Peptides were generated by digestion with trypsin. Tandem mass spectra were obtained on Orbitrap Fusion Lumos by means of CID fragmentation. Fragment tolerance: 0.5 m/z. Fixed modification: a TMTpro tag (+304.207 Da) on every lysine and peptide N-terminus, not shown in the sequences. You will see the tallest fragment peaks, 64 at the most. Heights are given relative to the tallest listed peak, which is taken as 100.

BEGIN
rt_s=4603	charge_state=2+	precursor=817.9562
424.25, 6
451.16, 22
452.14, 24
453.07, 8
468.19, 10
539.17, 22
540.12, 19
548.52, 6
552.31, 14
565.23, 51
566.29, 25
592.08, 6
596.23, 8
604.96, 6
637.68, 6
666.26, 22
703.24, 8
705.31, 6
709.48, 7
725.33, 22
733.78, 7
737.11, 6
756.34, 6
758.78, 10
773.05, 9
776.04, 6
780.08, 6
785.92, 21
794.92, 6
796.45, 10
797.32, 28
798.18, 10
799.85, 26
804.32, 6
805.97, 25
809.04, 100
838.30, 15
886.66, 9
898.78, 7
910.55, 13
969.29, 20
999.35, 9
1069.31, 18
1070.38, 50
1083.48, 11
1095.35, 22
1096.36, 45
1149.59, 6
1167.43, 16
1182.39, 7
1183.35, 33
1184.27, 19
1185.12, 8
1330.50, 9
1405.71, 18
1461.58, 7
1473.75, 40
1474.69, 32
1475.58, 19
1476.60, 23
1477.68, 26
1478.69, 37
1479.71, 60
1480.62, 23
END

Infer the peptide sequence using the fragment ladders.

The precursor, m/z 817.9562 with charge state 2+, has neutral mass 1633.898 Da.

y series, reading in from the C-terminus, initial value water plus a proton (19.018):
y1 451.16: +432.14 = K(+304.21)
y2 552.31: +101.15 = T
y3 666.26: +113.95 = N
y4 797.32: +131.06 = M
y5 910.55: +113.23 = L/I
From the last y ion up to MH+: 724.36 = an unresolved gap

b-ion ladder, read starting at the N-terminus, from a single proton (1.007):
b1 468.19: +467.18 = Y with the terminal +304.21
b2 596.23: +128.04 = Q
b3 725.33: +129.10 = E
b4 838.30: +112.97 = L/I
b5 969.29: +130.99 = M
b6 1083.48: +114.19 = N
Step from the last b ion to MH+ less water: 533.41 = perhaps K(+304.21) + T (order unknown)

Sequence matched: YQELMNTK (theoretical mass 1633.899 Da). These steps cannot tell L from I.

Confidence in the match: 99%
Assigned peaks: y1 at 451.16; y2 at 552.31; y3 at 666.26; y4 at 797.32; y5 at 910.55; b1 at 468.19; b2 at 596.23; b3 at 725.33; b4 at 838.30; b5 at 969.29; b6 at 1083.48; y7-H2O at 1149.59; y7 or b7-NH3 at 1167.43; prec-H2O++ at 809.04; y4 M+1 at 798.18